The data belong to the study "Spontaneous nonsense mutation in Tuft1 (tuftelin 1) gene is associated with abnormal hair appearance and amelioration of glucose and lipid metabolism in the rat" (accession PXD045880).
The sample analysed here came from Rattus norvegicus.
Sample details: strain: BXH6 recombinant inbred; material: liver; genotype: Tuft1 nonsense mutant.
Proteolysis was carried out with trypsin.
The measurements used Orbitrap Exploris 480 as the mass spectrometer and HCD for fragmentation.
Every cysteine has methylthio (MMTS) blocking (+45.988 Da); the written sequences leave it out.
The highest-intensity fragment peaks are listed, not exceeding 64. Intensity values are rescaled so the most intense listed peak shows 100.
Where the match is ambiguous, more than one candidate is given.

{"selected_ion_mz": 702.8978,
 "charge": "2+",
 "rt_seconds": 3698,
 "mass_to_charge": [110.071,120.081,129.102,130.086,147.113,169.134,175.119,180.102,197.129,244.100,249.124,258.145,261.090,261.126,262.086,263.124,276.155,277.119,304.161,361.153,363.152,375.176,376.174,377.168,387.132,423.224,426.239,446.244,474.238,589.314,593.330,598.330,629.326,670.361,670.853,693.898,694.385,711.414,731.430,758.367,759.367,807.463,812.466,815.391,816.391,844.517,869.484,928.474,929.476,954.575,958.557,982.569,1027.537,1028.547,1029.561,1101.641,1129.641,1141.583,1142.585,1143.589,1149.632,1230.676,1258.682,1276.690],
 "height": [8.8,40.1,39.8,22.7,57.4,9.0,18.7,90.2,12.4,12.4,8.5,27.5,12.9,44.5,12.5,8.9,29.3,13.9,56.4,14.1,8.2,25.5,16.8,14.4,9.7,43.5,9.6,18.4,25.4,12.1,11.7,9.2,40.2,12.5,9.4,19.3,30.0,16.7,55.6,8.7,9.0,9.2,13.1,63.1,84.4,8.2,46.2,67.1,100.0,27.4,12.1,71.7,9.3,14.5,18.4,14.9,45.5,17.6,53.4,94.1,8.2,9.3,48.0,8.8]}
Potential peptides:
#1 VRNEVLTGIFEK 0.99
PTMs: none
Theoretical neutral mass: 1403.7773 Da
Precursor mass error: +2.7 ppm
Explained intensity: 34%
Cleavages seen: 7 of 11
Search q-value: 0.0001
Source protein: Steroid 17-alpha-hydroxylase/17,20 lyase (Cyp17a1, P11715)
Residues: 237-248
Residues whose order the peaks leave open: V1-V5
Matched peaks:
immonium F 120.08
y1-18 129.10
y1-17 130.09
y1 147.11
y2-18 258.15
y2 276.16
y3 423.22
b8-18^2+ 426.24
y5 593.33
b5 598.33
precursor-18^2+ 693.90
b6 711.41
y7 807.46
b7 812.47
b8 869.48
a9 954.58
b9 982.57
a10 1101.64
b10 1129.64
b11 1258.68
Probably co-isolated: IM(+15.99)NVIGEPIDER (2+), giving y1 175.12, b2 261.13, y2 304.16, b4 474.24, y5 629.33, y6 758.37, y7 815.39, y8 928.47, y9 1027.54, y10 1141.58